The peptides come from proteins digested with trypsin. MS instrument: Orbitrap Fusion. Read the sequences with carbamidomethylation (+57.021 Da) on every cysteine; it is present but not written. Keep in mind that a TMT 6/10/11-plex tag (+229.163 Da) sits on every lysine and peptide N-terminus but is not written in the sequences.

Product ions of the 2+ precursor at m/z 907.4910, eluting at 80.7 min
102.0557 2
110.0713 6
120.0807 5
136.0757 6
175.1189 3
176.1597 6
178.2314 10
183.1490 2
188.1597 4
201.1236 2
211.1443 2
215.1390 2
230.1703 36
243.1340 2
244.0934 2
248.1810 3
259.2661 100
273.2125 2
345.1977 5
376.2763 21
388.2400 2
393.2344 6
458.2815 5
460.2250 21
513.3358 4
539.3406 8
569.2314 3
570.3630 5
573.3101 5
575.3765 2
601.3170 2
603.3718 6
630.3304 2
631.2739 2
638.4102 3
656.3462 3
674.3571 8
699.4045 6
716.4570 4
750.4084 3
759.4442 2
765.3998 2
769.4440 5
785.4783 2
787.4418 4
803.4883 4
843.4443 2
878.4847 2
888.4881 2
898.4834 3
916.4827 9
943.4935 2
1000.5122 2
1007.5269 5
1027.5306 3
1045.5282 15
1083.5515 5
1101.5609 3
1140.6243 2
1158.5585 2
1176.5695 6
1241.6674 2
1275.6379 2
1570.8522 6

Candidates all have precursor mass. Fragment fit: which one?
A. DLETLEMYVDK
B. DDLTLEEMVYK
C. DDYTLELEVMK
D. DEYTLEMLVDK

Answer: B

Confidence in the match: 99%
Peaks accounted for: 230.1703 is cleaved tag; 460.2250 is b2; 376.2763 is y1; 1045.5282 is b7; 916.4827 is b6; 539.3406 is y2; 674.3571 is b4; 136.0757 is immonium Y; 1176.5695 is b8; 573.3101 is b3; 345.1977 is b1; 769.4440 is y4; 787.4418 is b5; 638.4102 is y3; 1027.5306 is y6; 656.3462 is b4-H2O; 102.0557 is immonium E; 1140.6243 is y7; 1241.6674 is y8; 759.4442 is a5; 1275.6379 is b9; 1158.5585 is b8-H2O; 888.4881 is a6